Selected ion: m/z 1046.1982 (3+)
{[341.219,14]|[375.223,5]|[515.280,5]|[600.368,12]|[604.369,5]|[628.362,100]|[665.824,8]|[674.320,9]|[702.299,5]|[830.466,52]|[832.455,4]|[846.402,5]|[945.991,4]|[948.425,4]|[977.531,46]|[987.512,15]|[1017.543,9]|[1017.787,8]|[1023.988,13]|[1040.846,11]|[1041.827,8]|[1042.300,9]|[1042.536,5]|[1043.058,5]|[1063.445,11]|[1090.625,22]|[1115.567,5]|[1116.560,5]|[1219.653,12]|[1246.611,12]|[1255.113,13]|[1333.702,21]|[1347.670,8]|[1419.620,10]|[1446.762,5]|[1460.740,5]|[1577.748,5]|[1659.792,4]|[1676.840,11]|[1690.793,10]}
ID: MRNIIPFDQMTIDDLNEIFPETKLDK (99%)
Mods: none | Monoisotopic mass: 3135.5621 Da | Precursor error: +3.4 ppm | Share of listed intensity explained: 77% | Bonds covered: 15 of 25 | Protein match: ATP synthase peripheral stalk subunit d, mitochondrial (Atp5pd, Q9DCX2) | Observed mass: 3135.573 Da | Residues whose order the peaks leave open: M1-I4, P6-D8, P20-E21, T22-K23, L24-K26
Interpreted peaks:
| m/z | ion |
|---|---|
| 375.223 | y3 +LDK |
| 604.369 | y5 +TK |
| 830.466 | y7 +PE |
| 977.531 | y8 +F |
| 1090.625 | y9 +I |
| 1219.653 | y10 +E |
| 1333.702 | y11 +N |
| 1676.840 | y14 +DDL |
| 945.991 | y16++ +TI |
| 1255.113 | y21++ |
| 515.280 | b4 |
| 628.362 | b5 +I |
| 987.512 | b8 +PFD |
| 1115.567 | b9 +Q |
| 1246.611 | b10 +M |
| 1347.670 | b11 +T |
| 1460.740 | b12 +I |
| 1690.793 | b14 +DD |
| 1023.988 | b17++ +LNE |
| 1659.792 | y14-NH3 |
| 665.824 | b11-NH3++ |
| 600.368 | a5 |
| 341.219 | internal NII |

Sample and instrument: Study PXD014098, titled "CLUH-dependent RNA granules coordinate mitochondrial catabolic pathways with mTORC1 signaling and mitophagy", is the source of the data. Sample source (organism): Mus musculus. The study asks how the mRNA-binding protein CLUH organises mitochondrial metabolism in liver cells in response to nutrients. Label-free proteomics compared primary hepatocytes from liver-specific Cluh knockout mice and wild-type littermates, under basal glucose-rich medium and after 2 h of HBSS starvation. The sample: material: primary hepatocytes; genotype: liver-specific Cluh knockout. enzyme=trypsin. Instrument and fragmentation method: Q Exactive, HCD.